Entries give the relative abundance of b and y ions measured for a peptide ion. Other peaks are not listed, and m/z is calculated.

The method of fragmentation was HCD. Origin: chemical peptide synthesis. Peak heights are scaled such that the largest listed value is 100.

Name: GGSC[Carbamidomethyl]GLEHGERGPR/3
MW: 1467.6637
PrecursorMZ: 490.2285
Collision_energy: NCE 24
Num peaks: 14
115.050 3 b(2)
202.082 6 b(3)
329.193 1 y(3)
336.183 6 y(6)(2+)
362.113 3 b(4)
404.712 13 y(7)(2+)
419.134 1 b(5)
469.234 22 y(8)(2+)
525.776 13 y(9)(2+)
532.218 1 b(6)
554.286 100 y(10)(2+)
634.302 46 y(11)(2+)
677.818 22 y(12)(2+)
798.320 1 b(8)

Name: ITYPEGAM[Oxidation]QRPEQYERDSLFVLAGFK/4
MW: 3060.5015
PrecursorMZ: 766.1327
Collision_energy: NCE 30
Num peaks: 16
147.113 13 y(1)
215.139 22 b(2)
294.181 8 y(2)
351.203 10 y(3)
422.240 7 y(4)
535.324 1 y(5)
604.298 1 b(5)
626.856 2 y(11)(2+)
820.078 18 y(21)(3+)
836.938 4 y(14)(2+)
863.092 16 y(22)(3+)
895.443 100 y(23)(3+)
923.450 2 b(24)(3+)
949.797 34 y(24)(3+)
972.473 2 b(25)(3+)
983.480 13 y(25)(3+)

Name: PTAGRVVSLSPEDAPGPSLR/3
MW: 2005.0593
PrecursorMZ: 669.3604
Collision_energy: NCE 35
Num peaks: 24
175.119 46 y(1)
199.108 27 b(2)
270.145 8 b(3)
288.203 8 y(2)
313.685 20 y(6)(2+)
384.722 9 b(8)(2+)
441.264 5 b(9)(2+)
472.288 9 y(4)
483.267 6 b(5)
484.780 5 b(10)(2+)
519.764 20 y(10)(2+)
529.309 22 y(5)
563.280 4 y(11)(2+)
626.362 100 y(6)
655.341 10 b(13)(2+)
681.404 11 b(7)
697.399 43 y(7)
768.436 9 b(8)
812.426 32 y(8)
881.520 15 b(9)
904.487 9 y(18)(2+)
941.469 14 y(9)
968.552 28 b(10)
1038.521 21 y(10)

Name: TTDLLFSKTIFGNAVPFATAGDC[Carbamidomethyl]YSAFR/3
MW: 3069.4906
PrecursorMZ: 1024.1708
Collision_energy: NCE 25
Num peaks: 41
175.119 2 y(1)
203.103 2 b(2)
318.130 8 b(3)
322.187 3 y(2)
393.224 2 y(3)
431.214 10 b(4)
480.257 3 y(4)
523.722 1 y(9)(2+)
544.298 11 b(5)
574.245 2 y(10)(2+)
634.350 1 b(11)(2+)
643.320 3 y(5)
662.861 2 b(12)(2+)
683.298 1 y(12)(2+)
691.366 6 b(6)
719.882 6 b(13)(2+)
731.825 60 y(13)(2+)
755.401 41 b(14)(2+)
778.398 3 b(7)
803.350 11 y(6)
804.935 2 b(15)(2+)
853.462 1 b(16)(2+)
906.493 3 b(8)
918.377 4 y(7)
975.399 29 y(8)
1007.541 4 b(9)
1046.436 15 y(9)
1048.557 2 b(20)(2+)
1120.625 6 b(10)
1147.484 19 y(10)
1190.573 1 y(22)(2+)
1218.521 12 y(11)
1267.693 4 b(11)
1320.649 1 y(24)(2+)
1324.715 2 b(12)
1365.589 5 y(12)
1438.758 1 b(13)
1462.642 100 y(13)
1509.795 5 b(14)
1561.710 2 y(14)
1608.863 12 b(15)

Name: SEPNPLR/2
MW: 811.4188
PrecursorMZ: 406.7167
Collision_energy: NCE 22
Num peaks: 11
175.119 1 y(1)
217.082 21 b(2)
250.153 1 y(4)(2+)
288.203 1 y(2)
298.679 100 y(5)(2+)
314.135 1 b(3)
363.201 1 y(6)(2+)
385.256 8 y(3)
428.178 1 b(4)
499.299 2 y(4)
596.352 49 y(5)

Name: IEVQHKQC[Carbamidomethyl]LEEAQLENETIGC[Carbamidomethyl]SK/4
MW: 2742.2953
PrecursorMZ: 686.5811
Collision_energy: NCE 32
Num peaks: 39
147.113 5 y(1)
234.145 19 y(2)
243.134 45 b(2)
282.644 3 y(5)(2+)
333.168 2 y(6)(2+)
342.202 5 b(3)
394.175 14 y(3)
451.197 100 y(4)
465.563 7 b(11)(3+)
470.261 3 b(4)
489.242 5 b(12)(3+)
512.256 5 b(8)(2+)
531.928 4 b(13)(3+)
564.281 57 y(5)
568.798 5 b(9)(2+)
607.320 6 b(5)
633.319 14 b(10)(2+)
665.329 65 y(6)
675.322 3 y(12)(2+)
693.665 6 b(17)(3+)
697.840 27 b(11)(2+)
733.359 48 b(12)(2+)
735.415 5 b(6)
794.371 19 y(7)
797.388 74 b(13)(2+)
804.365 2 y(14)(2+)
853.930 18 b(14)(2+)
863.473 4 b(7)
908.414 40 y(8)
918.451 10 b(15)(2+)
975.473 6 b(16)(2+)
1023.504 2 b(8)
1037.457 11 y(9)
1039.994 2 b(17)(2+)
1136.588 4 b(9)
1150.541 3 y(10)
1265.631 3 b(10)
1394.673 2 b(11)
1465.710 3 b(12)

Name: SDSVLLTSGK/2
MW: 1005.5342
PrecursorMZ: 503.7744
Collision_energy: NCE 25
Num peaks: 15
147.113 3 y(1)
203.066 43 b(2)
204.134 5 y(2)
290.098 23 b(3)
291.166 11 y(3)
309.695 1 y(6)(2+)
389.167 12 b(4)
392.214 28 y(4)
402.745 2 y(8)(2+)
502.251 7 b(5)
505.298 44 y(5)
618.382 100 y(6)
717.451 20 y(7)
804.483 67 y(8)
919.509 4 y(9)